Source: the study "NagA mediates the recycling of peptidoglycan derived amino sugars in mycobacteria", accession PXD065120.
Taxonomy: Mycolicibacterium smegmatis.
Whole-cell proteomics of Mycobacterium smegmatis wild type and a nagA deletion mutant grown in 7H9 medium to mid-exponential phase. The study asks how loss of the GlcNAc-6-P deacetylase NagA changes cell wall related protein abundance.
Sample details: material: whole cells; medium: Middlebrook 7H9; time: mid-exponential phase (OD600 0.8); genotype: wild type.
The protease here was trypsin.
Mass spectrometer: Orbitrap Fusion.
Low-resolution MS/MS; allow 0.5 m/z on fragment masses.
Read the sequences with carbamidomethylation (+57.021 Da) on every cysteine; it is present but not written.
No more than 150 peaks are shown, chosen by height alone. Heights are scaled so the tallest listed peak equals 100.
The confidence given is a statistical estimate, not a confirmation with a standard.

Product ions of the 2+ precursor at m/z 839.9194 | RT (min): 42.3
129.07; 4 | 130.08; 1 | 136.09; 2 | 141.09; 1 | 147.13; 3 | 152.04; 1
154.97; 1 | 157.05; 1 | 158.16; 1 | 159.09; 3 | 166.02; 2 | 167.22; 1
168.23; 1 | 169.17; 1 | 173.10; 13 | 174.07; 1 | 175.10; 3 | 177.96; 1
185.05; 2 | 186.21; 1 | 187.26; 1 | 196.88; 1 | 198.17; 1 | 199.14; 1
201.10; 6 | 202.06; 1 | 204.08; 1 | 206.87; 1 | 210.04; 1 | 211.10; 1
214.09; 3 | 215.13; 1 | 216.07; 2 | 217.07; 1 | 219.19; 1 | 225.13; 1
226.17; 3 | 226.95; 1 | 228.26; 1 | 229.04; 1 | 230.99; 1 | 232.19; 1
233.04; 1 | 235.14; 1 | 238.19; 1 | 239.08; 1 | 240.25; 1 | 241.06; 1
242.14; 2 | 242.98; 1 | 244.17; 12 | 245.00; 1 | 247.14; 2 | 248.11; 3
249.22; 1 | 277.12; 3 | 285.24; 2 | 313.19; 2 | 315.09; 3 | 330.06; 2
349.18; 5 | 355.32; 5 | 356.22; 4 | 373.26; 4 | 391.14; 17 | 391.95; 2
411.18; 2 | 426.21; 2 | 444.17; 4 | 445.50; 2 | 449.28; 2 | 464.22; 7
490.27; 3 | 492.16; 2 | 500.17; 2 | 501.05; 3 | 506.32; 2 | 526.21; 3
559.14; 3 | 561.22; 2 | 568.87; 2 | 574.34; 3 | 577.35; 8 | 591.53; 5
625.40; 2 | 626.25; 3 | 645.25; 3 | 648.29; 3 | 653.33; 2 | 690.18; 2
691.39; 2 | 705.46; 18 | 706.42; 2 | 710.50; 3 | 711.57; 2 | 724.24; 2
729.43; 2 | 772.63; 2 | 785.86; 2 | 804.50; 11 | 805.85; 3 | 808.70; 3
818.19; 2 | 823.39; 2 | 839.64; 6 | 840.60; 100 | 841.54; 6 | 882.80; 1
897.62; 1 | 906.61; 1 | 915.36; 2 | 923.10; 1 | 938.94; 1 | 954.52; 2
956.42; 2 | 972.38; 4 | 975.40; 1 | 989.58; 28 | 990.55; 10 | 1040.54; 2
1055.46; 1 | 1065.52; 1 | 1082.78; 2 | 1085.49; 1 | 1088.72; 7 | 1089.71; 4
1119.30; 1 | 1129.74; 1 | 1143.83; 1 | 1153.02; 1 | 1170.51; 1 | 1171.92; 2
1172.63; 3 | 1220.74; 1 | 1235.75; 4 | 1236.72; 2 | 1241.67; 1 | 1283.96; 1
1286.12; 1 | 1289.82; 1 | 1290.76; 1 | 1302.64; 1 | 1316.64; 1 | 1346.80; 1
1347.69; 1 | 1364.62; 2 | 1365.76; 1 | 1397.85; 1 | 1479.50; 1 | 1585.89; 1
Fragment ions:
147.13,y1 +K
248.11,y2 +T
349.18,y3 +T
464.22,y4 +D
577.35,y5 +L
648.29,y6 +A
705.46,y7 +G
804.50,y8 +V
989.58,y10 +GQ
1088.72,y11 +V
1235.75,y12 +M(ox)
1364.62,y13 +E
201.10,b2 +TV
315.09,b3 +N
444.17,b4 +E
591.53,b5 +M(ox)
690.18,b6 +V
129.07,y1-H2O
1346.80,y13-H2O
1347.69,y13-NH3
426.21,b4-H2O
574.34,b5-NH3
729.43,b7-H2O
956.42,b9-H2O
1085.49,b11-NH3
173.10,a2
706.42,y7 13C
990.55,y10 13C
1089.71,y11 13C
1236.72,y12 13C
1365.76,y13 13C
Match: TVNEM(ox)VGQVGALDTTK
How sure: 99%
Formula: C69H119N19O27S
Error: -0.1 ppm
Matched intensity: 34%
Neutral mass: 1677.824 Da